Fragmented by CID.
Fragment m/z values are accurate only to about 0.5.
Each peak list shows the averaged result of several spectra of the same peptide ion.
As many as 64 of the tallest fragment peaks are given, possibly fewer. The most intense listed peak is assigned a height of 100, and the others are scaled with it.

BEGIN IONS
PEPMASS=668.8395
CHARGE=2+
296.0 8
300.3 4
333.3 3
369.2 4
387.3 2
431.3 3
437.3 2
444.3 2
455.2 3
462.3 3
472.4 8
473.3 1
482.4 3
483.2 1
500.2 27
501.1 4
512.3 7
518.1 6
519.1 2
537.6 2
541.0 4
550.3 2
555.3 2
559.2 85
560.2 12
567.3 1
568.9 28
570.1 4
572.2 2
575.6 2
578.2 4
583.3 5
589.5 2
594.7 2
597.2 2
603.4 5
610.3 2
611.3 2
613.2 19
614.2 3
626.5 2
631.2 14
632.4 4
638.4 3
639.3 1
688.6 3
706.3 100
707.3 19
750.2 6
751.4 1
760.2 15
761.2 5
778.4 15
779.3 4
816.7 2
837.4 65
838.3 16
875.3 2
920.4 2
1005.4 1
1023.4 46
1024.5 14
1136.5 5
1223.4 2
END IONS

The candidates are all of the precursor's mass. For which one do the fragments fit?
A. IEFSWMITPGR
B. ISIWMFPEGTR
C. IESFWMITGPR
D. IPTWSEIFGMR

B, i.e. ISIWMFPEGTR. Matched b and y ion counts: 1 for A, 14 for B, 1 for C and 1 for D.

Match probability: 0.99
Peak annotations: {"b3-H2O": 296.0, "y4": 462.3, "b4": 500.2, "b4 iso1": 501.1, "y8^2+": 512.3, "y5": 559.2, "y5 iso1": 560.2, "y9^2+": 568.9, "b5-H2O": 613.2, "b5-H2O iso1": 614.2, "b5": 631.2, "y6": 706.3, "y6 iso1": 707.3, "b6-H2O": 760.2, "b6-H2O iso1": 761.2, "b6": 778.4, "b6 iso1": 779.3, "y7": 837.4, "y7 iso1": 838.3, "y8": 1023.4, "y8 iso1": 1024.5, "y9": 1136.5, "y10": 1223.4}